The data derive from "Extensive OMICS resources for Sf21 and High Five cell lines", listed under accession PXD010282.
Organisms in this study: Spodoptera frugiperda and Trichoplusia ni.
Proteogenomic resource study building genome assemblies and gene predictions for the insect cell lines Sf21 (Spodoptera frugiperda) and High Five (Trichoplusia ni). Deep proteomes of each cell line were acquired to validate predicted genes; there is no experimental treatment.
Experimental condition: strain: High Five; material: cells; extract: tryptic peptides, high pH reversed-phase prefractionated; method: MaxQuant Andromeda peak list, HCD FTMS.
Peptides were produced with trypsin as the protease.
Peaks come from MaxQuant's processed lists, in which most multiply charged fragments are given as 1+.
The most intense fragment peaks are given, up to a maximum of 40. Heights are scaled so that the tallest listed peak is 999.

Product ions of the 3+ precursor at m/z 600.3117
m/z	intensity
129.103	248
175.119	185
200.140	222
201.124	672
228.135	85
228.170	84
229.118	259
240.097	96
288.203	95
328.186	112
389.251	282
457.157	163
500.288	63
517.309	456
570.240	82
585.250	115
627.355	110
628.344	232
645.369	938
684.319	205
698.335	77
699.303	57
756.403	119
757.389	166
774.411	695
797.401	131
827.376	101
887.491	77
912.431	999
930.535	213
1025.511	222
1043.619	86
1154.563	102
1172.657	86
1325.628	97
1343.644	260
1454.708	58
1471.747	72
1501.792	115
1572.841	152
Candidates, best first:
1) DIVKPDEDLEQQTLR, very strong, 99%
Mods: none
Elemental formula: C76H127N21O29
Monoisotopic mass: 1797.9109 Da
Cleavages seen: 11 of 14
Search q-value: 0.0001
Precursor neutral mass: 1797.913 Da
Stretches of unproven order: D1-I2, P5-E7
Interpreted peaks: y1 = 175.119; a2 = 201.124; internal VK = 228.170; b2 = 229.118; y2 = 288.203; b3 = 328.186; y3 = 389.251; internal PDED = 457.157; y4-NH3 = 500.288; y4 = 517.309; internal PDEDL = 570.240; y5-H2O = 627.355; y5-NH3 = 628.344; y5 = 645.369; y6-H2O = 756.403; y6-NH3 = 757.389; y6 = 774.411; b7 = 797.401; y7 = 887.491; b8 = 912.431; b9 = 1025.511; b10 = 1154.563; y11-H2O = 1325.628; y11 = 1343.644; y12-NH3 = 1454.708; y12 = 1471.747